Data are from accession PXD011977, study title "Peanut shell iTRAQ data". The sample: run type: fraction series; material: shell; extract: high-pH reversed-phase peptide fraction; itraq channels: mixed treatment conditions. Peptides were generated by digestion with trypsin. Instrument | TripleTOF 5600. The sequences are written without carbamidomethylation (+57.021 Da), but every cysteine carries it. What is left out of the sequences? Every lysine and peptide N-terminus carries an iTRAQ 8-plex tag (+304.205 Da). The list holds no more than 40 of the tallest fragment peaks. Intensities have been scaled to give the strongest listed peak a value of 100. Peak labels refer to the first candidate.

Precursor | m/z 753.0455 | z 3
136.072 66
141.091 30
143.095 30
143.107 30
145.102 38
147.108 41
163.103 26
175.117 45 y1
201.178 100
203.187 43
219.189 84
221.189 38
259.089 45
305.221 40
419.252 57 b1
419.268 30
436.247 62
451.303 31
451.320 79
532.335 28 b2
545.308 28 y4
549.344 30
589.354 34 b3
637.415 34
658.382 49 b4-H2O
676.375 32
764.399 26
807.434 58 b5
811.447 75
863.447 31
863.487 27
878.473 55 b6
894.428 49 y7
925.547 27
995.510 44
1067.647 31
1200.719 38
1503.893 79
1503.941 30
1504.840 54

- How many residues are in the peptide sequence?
  17 residues.

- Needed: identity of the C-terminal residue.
  Arginine, written R.

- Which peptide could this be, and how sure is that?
  NIGSMAQQQTMSMIQER 99%